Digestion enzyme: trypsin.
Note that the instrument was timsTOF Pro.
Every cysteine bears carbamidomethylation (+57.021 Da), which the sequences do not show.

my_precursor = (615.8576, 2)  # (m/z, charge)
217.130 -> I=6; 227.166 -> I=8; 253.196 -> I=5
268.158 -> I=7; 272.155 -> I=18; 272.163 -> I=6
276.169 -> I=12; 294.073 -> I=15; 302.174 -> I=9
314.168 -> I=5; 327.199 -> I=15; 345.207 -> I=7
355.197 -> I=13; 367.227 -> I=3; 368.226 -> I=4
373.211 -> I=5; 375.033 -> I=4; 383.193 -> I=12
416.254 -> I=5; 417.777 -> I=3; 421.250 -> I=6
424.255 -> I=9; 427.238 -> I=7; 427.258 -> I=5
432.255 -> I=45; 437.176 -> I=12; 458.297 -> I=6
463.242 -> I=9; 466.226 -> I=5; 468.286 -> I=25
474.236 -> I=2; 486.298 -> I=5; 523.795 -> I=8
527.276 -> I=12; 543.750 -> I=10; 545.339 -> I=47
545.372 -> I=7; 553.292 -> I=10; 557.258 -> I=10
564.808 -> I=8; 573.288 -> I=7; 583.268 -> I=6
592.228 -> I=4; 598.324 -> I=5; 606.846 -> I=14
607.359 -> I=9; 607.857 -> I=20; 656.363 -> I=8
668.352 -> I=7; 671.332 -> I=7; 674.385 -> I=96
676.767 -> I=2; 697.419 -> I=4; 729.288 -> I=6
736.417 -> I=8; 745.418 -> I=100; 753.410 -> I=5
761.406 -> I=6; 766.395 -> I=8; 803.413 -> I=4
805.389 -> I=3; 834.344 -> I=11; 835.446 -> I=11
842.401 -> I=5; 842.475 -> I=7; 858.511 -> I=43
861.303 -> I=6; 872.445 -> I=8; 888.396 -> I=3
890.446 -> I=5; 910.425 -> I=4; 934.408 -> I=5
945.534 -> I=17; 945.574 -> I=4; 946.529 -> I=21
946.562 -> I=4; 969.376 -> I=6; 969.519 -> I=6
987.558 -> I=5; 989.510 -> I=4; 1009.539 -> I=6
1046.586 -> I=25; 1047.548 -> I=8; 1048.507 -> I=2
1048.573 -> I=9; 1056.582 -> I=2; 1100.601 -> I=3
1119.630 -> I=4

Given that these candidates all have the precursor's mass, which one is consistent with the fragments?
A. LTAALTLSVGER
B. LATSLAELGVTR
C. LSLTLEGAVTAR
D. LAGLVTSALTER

LATSLAELGVTR, listed as B. Matching the b and y ions to the spectrum gives 3 for A, 12 for B, 1 for C and 3 for D.

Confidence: 99%
Annotated peaks: y2 276.169, b4-H2O 355.197, b4 373.211, y8-NH3^2 421.250, int LAEL 427.258, y4 432.255, a5 458.297, b5-H2O 468.286, b5 486.298, y10^2 523.795, y5 545.339, precursor-H2O^2 606.846, y6-H2O 656.363, b7-H2O 668.352, y6 674.385, y7 745.418, y8 858.511, y9 945.534, y10 1046.586, b11 1056.582, y11-NH3 1100.601